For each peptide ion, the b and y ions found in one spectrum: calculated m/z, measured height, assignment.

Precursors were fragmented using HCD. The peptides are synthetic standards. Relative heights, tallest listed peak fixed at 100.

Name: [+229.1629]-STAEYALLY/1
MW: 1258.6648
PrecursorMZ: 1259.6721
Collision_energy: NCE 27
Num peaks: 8
317.202 3 b1
418.250 5 b2
489.287 8 b3
618.330 32 b4
781.393 38 b5
852.430 77 b6
965.514 100 b7
1078.598 69 b8

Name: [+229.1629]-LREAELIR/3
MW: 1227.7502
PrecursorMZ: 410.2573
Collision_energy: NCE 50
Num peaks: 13
175.119 100 y1
250.181 13 b2^2
288.203 13 y2
314.703 12 b3^2
343.254 29 b1
350.221 5 b4^2
401.287 8 y3
414.742 4 b5^2
471.285 2 b6^2
530.330 4 y4
601.367 6 y5
699.435 2 b4
730.409 3 y6

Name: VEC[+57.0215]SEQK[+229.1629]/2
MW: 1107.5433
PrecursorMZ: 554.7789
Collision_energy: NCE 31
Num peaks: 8
229.118 51 b2
376.276 76 y1
389.149 26 b3
440.723 67 y5^2
504.334 85 y2
633.377 57 y3
720.409 100 y4
880.440 71 y5

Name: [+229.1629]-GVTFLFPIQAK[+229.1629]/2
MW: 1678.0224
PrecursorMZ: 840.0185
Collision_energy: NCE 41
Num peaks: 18
287.192 46 b1
376.276 44 y1
386.260 46 b2
447.313 38 y2
487.308 69 b3
575.371 34 y3
634.376 100 b4
688.456 8 y4
747.460 71 b5
785.508 55 y5
894.529 31 b6
932.577 14 y6
991.581 2 b7
1045.661 3 y7
1104.666 2 b8
1192.729 2 y8
1232.724 1 b9
1293.777 1 y9

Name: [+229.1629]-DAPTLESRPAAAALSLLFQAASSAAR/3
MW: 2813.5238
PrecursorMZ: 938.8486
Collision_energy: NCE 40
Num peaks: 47
175.119 58 y1
246.156 4 y2
317.193 7 y3
345.197 97 b1
404.225 8 y4
416.234 52 b2
491.257 10 y5
513.287 5 b3
550.301 26 b8^2
562.294 14 y6
614.335 34 b4
633.331 24 y7
634.346 7 b10^2
669.864 5 b11^2
705.383 19 b12^2
727.419 43 b5
740.901 38 b13^2
761.390 25 y8
797.444 25 b14^2
809.949 2 y17^2
840.960 78 b15^2
856.461 48 b6
897.502 66 b16^2
908.458 48 y9
936.526 4 y19^2
943.493 11 b7
954.044 52 b17^2
980.042 71 y20^2
1021.543 36 y10
1027.578 18 b18^2
1044.563 5 y21^2
1091.607 16 b19^2
1101.105 5 y22^2
1127.126 5 b20^2
1134.627 17 y11
1151.629 6 y23^2
1162.644 3 b21^2
1200.156 47 y24^2
1221.659 40 y12
1235.674 100 y25^2
1320.713 9 b25^2
1334.743 18 y13
1405.780 16 y14
1476.817 13 y15
1547.854 10 y16
1618.891 4 y17
1715.944 45 y18

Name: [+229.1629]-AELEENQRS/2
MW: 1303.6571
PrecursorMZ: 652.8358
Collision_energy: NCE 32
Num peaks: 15
262.151 11 y2
301.207 41 b1
390.210 13 y3
430.250 72 b2
504.252 56 y4
543.334 46 b3
600.315 96 b8^2
633.295 46 y5
672.377 100 b4
762.338 17 y6
801.419 78 b5
875.422 34 y7
915.462 32 b6
1004.464 18 y8
1043.521 16 b7

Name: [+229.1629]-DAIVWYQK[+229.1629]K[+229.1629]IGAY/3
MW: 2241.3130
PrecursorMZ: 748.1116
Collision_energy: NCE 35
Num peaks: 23
182.081 6 y1
253.118 1 y2
345.197 69 b1
416.234 70 b2
529.318 91 b3
569.373 12 y6^2
628.387 100 b4
633.403 17 y7^2
714.934 32 y8^2
731.927 23 b8^2
780.482 22 y5
807.974 34 y9^2
814.466 26 b5
857.508 27 y10^2
910.556 3 b9^2
914.050 9 y11^2
949.569 24 y12^2
977.529 13 b6
1105.588 5 b7
1137.740 8 y6
1265.798 7 y7
1428.861 6 y8
1614.941 4 y9